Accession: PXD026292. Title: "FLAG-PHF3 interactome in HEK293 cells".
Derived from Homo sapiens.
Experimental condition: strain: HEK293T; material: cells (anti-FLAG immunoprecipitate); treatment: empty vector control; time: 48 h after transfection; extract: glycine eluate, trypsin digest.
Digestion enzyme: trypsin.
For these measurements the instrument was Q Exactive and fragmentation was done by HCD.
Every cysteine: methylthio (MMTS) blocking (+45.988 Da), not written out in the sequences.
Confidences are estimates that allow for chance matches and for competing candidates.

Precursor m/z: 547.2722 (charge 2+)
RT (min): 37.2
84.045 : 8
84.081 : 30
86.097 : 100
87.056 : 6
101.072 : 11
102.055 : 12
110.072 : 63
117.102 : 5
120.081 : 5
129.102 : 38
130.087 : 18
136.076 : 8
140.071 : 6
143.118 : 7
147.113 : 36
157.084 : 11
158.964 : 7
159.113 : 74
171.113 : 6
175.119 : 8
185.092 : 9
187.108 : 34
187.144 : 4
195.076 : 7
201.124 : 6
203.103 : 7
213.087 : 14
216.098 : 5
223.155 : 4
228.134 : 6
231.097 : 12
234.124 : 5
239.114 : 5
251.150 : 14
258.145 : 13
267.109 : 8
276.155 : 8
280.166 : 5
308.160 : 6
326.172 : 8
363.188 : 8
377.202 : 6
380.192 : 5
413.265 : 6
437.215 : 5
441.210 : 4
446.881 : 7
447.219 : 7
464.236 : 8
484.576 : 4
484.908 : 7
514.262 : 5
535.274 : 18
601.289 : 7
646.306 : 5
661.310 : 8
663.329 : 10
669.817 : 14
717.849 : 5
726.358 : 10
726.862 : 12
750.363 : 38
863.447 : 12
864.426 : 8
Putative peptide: ETISQATSEK (99%)
Modifications: none
Calculated monoisotopic mass: 1092.5299 Da
Error: -0.0 ppm
Cleavages seen: 8 of 9
Species: Homo sapiens
Precursor neutral mass: 1092.530 Da
Assigned peaks: E-H2O immonium = 84.045 | K-NH3 immonium = 84.081 | L/I immonium = 86.097 | Q immonium = 101.072 | a_1 = 102.055 | y_1-H2O = 129.102 | y_1-NH3 = 130.087 | y_1 = 147.113 | a_2 = 203.103 | b_2-H2O = 213.087 | b_2 = 231.097 | y_2-H2O = 258.145 | y_2 = 276.155 | b_3-H2O = 326.172 | y_3 = 363.188 | y_4 = 464.236 | y_5 = 535.274 | y_6-NH3 = 646.306 | y_6 = 663.329 | y_7 = 750.363 | y_8 = 863.447